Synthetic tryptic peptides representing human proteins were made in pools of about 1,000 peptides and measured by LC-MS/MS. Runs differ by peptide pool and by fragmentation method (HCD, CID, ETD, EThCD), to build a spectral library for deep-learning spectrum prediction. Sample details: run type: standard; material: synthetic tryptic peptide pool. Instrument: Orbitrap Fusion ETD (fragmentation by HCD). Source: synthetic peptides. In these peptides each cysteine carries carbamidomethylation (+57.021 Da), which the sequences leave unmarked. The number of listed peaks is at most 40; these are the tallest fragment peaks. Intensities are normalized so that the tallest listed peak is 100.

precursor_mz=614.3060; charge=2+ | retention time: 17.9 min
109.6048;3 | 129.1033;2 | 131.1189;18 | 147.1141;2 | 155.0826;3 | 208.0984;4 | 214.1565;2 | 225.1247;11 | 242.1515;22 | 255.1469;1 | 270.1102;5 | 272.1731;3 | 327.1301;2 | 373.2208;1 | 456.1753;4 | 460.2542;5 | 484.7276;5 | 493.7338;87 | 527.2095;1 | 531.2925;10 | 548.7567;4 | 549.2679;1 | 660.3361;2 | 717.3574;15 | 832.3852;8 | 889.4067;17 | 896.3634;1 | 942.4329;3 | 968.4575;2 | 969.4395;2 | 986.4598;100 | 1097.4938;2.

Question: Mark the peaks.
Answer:
272.17 y2
373.22 y3
460.25 y4
531.29 y5
660.34 y6
717.36 y7
832.39 y8
889.41 y9
986.46 y10
493.73 y10(2+)
242.15 b2
255.15 y2-NH3
968.46 y10-H2O
969.44 y10-NH3
484.73 y10-H2O(2+)
1097.49 y11-NH3
548.76 y11-H2O(2+)
225.12 b2-NH3
214.16 a2
155.08 int(PG)
270.11 int(PGD)
327.13 int(PGDG)
456.18 int(PGDGE)
527.21 int(PGDGEA)
549.27 y11-H2O(2+) M+1

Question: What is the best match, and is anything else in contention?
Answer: LQPGDGEASTPR
Estimated probability: 99%

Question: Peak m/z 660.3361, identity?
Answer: The signal at m/z 660.3361 is annotated y6: the last 6 residues (EASTPR), charge 1+.

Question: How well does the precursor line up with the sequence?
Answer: A theoretical m/z of 614.3018 puts the error at +6.8 ppm.